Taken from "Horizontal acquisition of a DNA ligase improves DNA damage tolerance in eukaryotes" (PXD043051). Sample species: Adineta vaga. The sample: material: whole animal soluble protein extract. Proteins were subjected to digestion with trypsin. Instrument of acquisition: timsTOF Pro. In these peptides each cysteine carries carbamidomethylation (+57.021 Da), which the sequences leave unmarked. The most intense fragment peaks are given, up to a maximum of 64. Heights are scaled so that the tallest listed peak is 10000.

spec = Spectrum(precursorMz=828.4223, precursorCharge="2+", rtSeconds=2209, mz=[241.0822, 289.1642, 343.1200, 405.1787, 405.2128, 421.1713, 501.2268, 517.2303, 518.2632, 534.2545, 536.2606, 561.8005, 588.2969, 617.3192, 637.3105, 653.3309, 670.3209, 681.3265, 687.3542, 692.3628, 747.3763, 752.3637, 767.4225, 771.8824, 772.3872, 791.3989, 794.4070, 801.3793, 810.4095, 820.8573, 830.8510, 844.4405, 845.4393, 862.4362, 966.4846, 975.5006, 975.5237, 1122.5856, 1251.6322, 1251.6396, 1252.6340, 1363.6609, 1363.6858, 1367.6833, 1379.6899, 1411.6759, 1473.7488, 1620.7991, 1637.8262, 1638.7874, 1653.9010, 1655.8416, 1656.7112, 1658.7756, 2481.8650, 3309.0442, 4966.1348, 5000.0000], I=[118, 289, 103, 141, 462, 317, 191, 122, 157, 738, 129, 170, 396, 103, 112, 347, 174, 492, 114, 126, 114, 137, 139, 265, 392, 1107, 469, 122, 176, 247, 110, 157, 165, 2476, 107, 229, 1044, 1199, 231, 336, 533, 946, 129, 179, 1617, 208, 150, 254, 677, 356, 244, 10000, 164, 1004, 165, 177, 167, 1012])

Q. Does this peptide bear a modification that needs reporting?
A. Nope.

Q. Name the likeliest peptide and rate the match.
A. LYQEFIATTGKDNR (confident)

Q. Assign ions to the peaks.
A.
| m/z | ion |
|---|---|
| 1655.8416 | parent |
| 862.4362 | y8 |
| 1379.6899 | y12 |
| 1122.5856 | y10 |
| 791.3989 | y7 |
| 975.5237 | y9 |
| 534.2545 | b4 |
| 681.3265 | b5 |
| 794.4070 | b6 |
| 405.2128 | b3 |
| 772.3872 | y13^2+i |
| 653.3309 | a5 |
| 421.1713 | internal-YQE |
| 289.1642 | y2 |
| 771.8824 | y13^2 |
| 1251.6322 | y11 |
| 1367.6833 | b12 |
| 561.8005 | y10^2 |
| 518.2632 | internal-QEFI |
| 405.1787 | internal-QEF |
| 517.2303 | b4-17 |
| 966.4846 | b8 |
| 617.3192 | y11-18^2 |

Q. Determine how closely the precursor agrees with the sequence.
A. From the calculated m/z, 828.4230, an error of -0.9 ppm follows.

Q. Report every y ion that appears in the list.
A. y2, y7, y8, y9, y10, y11, y12 and y13.